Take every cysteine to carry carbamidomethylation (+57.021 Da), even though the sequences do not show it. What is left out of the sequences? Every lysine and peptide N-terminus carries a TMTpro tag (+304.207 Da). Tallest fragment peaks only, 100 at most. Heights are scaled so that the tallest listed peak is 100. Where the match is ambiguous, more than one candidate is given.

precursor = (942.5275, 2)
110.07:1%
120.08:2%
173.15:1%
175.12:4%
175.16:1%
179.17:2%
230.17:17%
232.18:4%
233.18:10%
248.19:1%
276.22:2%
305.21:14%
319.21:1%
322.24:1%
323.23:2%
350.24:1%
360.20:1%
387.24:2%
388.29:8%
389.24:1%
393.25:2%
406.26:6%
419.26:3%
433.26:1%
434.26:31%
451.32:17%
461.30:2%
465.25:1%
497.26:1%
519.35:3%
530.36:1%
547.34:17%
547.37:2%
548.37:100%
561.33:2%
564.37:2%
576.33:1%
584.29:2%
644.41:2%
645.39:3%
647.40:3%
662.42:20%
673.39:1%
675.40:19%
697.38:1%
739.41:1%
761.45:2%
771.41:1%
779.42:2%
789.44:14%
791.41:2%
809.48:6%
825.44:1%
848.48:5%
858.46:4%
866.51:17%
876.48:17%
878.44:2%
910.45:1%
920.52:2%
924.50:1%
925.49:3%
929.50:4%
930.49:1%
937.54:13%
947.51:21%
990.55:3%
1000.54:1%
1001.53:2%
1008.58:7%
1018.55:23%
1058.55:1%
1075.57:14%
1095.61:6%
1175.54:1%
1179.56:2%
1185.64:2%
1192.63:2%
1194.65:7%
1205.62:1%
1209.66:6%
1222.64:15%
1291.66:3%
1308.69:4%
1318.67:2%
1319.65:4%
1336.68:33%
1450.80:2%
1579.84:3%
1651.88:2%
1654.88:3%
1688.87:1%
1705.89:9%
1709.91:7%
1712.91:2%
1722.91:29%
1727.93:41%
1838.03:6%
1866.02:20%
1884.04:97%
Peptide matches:
1. ELQNSAAGFNPK: 0.99
Elemental formula: C71[13C]14H136N18[15N]4O25 | Precursor mass error: +0.3 ppm | Protein: Secretory carrier-associated membrane protein (SCAMP2, A0A9F2R4Q4) | Residues: 106-117 | Organism: Python bivittatus | Precursor neutral mass: 1883.040 Da | Order not shown by the fragments: none
Explained peaks: 120.08 is immonium F; 305.21 is tag ion; 406.26 is a1; 434.26 is b1; 451.32 is y1; 519.35 is a2; 530.36 is y2-H2O; 547.34 is b2; 548.37 is y2; 644.41 is y3-H2O; 645.39 is y3-NH3; 647.40 is a3; 662.42 is y3; 675.40 is b3; 761.45 is a4; 789.44 is b4; 809.48 is y4; 848.48 is a5; 858.46 is b5-H2O; 866.51 is y5; 876.48 is b5; 920.52 is y6-NH3; 929.50 is b6-H2O; 930.49 is b6-NH3; 937.54 is y6; 947.51 is b6; 990.55 is a7; 1000.54 is b7-H2O; 1001.53 is b7-NH3; 1008.58 is y7; 1018.55 is b7; 1058.55 is b8-NH3; 1075.57 is b8; 1095.61 is y8; 1192.63 is y9-NH3; 1194.65 is a9; 1205.62 is b9-NH3; 1209.66 is y9; 1222.64 is b9; 1308.69 is a10; 1318.67 is b10-H2O; 1319.65 is b10-NH3; 1336.68 is b10; 1450.80 is y11; 1884.04 is precursor

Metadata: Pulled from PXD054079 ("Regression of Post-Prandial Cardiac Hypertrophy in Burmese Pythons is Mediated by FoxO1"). Biological source: Python bivittatus. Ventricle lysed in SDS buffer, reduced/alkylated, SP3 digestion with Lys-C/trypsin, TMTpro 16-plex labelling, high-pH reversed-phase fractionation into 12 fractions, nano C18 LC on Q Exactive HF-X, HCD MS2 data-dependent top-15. Sample conditions: material: heart ventricle tissue; mixed: pooled feeding timepoints (TMT multiplex). The peptides result from digestion with trypsin. Source instrument: Q Exactive HF-X. Charge deconvolution was applied to those fragments whose charge was readable.